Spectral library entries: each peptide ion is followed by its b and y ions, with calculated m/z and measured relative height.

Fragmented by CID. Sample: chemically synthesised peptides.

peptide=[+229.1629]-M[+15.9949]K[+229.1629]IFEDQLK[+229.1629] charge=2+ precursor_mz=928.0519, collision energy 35
376.28 27 y1
377.21 3 b1
489.36 12 y2
561.32 4 y7²⁺
617.42 100 y3
619.85 4 b6²⁺
683.88 4 b7²⁺
732.45 18 y4
734.46 8 b2
739.95 17 y8²⁺
847.55 2 b3
861.49 17 y5
994.62 4 b4
1008.56 15 y6
1121.64 8 y7
1123.66 4 b5
1238.69 69 b6
1366.74 10 b7
1478.90 8 y8
1479.83 14 b8

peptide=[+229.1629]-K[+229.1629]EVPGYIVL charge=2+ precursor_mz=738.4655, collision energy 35
485.31 4 b5²⁺
566.84 44 b6²⁺
623.38 100 b7²⁺
661.39 7 y6
672.92 59 b8²⁺
716.47 5 b2
760.46 1 y7
815.54 15 b3
1132.68 4 b6
1245.76 3 b7

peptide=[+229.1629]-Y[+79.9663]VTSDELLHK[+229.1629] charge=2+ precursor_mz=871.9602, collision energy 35
376.28 100 y1
473.20 60 b1
492.29 9 y6²⁺
513.33 97 y2
572.27 22 b2
586.33 3 y8²⁺
626.42 48 y3
635.86 8 y9²⁺
673.32 13 b3
684.33 5 b9²⁺
739.50 45 y4
760.35 6 b4
875.37 19 b5
983.57 16 y6
1004.42 35 b6
1070.60 18 y7
1117.50 38 b7
1171.65 31 y8
1230.59 53 b8
1270.72 27 y9
1367.64 41 b9

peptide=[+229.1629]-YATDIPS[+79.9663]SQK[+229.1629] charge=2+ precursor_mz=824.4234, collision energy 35
376.28 14 y1
393.23 7 b1
464.27 7 b2
504.33 4 y2
565.32 6 b3
591.37 27 y3
592.79 9 y8²⁺
628.31 1 y9²⁺
680.35 92 b4
758.36 31 y4
793.43 100 b5
855.42 25 y5
890.48 2 b6
968.50 20 y6
1083.53 2 y7
1184.58 4 y8
1255.61 5 y9
1272.57 2 b9

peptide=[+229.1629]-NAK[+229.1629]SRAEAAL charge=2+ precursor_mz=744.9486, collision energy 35
344.21 8 b1
415.25 4 b2
508.32 28 b5²⁺
537.83 2 y8²⁺
543.84 14 b6²⁺
573.35 9 y9²⁺
608.36 73 b7²⁺
630.36 20 y6
643.88 55 b8²⁺
679.40 100 b9²⁺
717.39 11 y7
772.51 7 b3
859.54 3 b4
1015.64 1 b5
1074.65 7 y8
1086.68 1 b6
1145.68 13 y9

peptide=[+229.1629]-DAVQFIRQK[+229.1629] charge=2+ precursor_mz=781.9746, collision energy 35
345.20 8 b1
376.28 4 y1
416.23 7 b2
504.33 5 y2
515.30 7 b3
524.83 2 y6²⁺
530.31 2 b7²⁺
574.36 1 y7²⁺
594.34 1 b8²⁺
609.88 100 y8²⁺
643.36 10 b4
660.44 5 y3
790.43 5 b5
903.51 7 b6
920.59 7 y5
1048.65 9 y6
1059.61 4 b7
1147.71 4 y7
1187.67 3 b8
1218.75 9 y8

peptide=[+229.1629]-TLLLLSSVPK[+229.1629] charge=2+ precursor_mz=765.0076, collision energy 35
331.22 6 b1
376.28 11 y1
444.30 14 b2
473.33 100 y2
557.39 32 b3
572.40 10 y3
659.43 16 y4
670.47 43 b4
746.46 37 y5
783.55 30 b5
859.55 25 y6
870.59 21 b6
957.62 7 b7
972.63 17 y7
1056.69 7 b8
1085.71 7 y8
1198.80 4 y9

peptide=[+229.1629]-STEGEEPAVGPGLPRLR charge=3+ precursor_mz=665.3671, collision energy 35
271.18 2 y4²⁺
288.20 1 y2
317.20 2 b1
404.76 10 y7²⁺
418.25 2 b2
433.27 15 y8²⁺
482.81 6 y9²⁺
541.36 7 y4
547.29 11 b3
566.85 100 y11²⁺
604.31 4 b4
631.37 24 y12²⁺
654.44 3 y5
695.89 1 y13²⁺
711.46 2 y6
724.40 9 y14²⁺
733.36 23 b5
788.93 3 y15²⁺
808.52 9 y7
839.45 6 y16²⁺
853.95 6 b15²⁺
862.40 48 b6
865.54 13 y8
910.49 15 b16²⁺
964.61 3 y9
1030.49 11 b8
1129.56 5 b9
1132.69 1 y11
1186.58 3 b10

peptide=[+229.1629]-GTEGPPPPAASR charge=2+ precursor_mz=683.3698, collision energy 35
262.15 2 y2
287.19 8 b1
333.19 4 y3
388.24 15 b2
404.23 1 y4
489.75 20 y10²⁺
501.28 7 y5
517.28 77 b3
574.30 65 b4
598.33 15 y6
671.36 15 b5
695.38 15 y7
768.41 14 b6
792.44 54 y8
849.46 100 y9
865.46 18 b7
978.50 17 y10
1033.55 12 b9
1079.55 10 y11
1104.59 11 b10
1191.62 12 b11

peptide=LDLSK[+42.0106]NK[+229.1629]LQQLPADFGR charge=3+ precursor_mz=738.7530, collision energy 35
331.67 1 y6²⁺
342.20 1 b3
379.21 10 y3
388.21 2 y7²⁺
429.23 1 b4
452.24 1 y8²⁺
494.24 3 y4
516.27 3 y9²⁺
535.82 14 b7²⁺
565.27 3 y5
592.37 17 b8²⁺
599.34 7 b5
656.40 27 b9²⁺
662.33 100 y6
713.38 6 b6
720.42 40 b10²⁺
751.44 8 y11²⁺
775.41 23 y7
776.97 48 b11²⁺
808.46 25 y12²⁺
825.49 2 b12²⁺
861.01 2 b13²⁺
893.51 7 y13²⁺
903.47 27 y8
918.53 10 b14²⁺
937.03 9 y14²⁺
992.06 5 b15²⁺
993.57 4 y15²⁺
1020.57 3 b16²⁺
1031.53 18 y9
1070.64 4 b7
1144.61 9 y10
1183.72 4 b8
1311.78 1 b9

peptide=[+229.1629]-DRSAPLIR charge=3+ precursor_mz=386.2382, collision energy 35
175.12 42 y1
201.15 4 y3²⁺
249.67 20 y4²⁺
251.15 26 b2²⁺
285.19 4 y5²⁺
288.20 13 y2
294.67 16 b3²⁺
328.71 6 y6²⁺
330.19 17 b4²⁺
345.20 90 b1
378.71 29 b5²⁺
401.29 12 y3
406.76 100 y7²⁺
435.26 85 b6²⁺
491.80 45 b7²⁺
498.34 41 y4
501.30 33 b2
569.38 14 y5
656.41 10 y6
659.37 2 b4
869.50 4 b6

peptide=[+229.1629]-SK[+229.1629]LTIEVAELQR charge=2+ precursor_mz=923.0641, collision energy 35
416.26 20 y3
529.80 4 y9²⁺
545.30 7 y4
565.86 22 b6²⁺
586.34 6 y10²⁺
615.40 17 b7²⁺
616.34 7 y5
650.92 19 b8²⁺
674.46 13 b2
715.41 100 y6
764.97 19 y11²⁺
771.98 30 b10²⁺
787.54 17 b3
836.01 19 b11²⁺
844.45 61 y7
888.59 13 b4
957.54 9 y8
1001.68 9 b5
1058.58 22 y9
1130.72 39 b6
1171.67 19 y10
1229.79 17 b7
1300.82 15 b8
1429.87 26 b9
1528.93 6 y11
1542.95 7 b10
1671.01 28 b11

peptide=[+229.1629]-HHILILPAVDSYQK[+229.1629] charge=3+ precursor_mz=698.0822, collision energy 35
252.67 6 y2²⁺
309.19 23 b3²⁺
334.20 1 y3²⁺
365.73 55 b4²⁺
367.23 4 b1
376.28 27 y1
377.72 5 y4²⁺
422.27 74 b5²⁺
435.23 1 y5²⁺
478.82 53 b6²⁺
484.77 2 y6²⁺
504.29 70 b2
520.28 1 y7²⁺
527.34 10 b7²⁺
562.86 43 b8²⁺
568.81 100 y8²⁺
612.39 47 b9²⁺
617.37 11 b3
625.35 21 y9²⁺
667.40 26 y3
669.91 36 b10²⁺
681.90 5 y10²⁺
713.42 23 b11²⁺
730.46 8 b4
738.44 3 y11²⁺
754.43 24 y4
794.96 37 b12²⁺
843.54 22 b5
858.99 51 b13²⁺
869.46 39 y5
956.62 68 b6
968.53 14 y6
1039.56 5 y7
1124.71 2 b8
1136.61 61 y8
1223.78 1 b9
1249.70 3 y9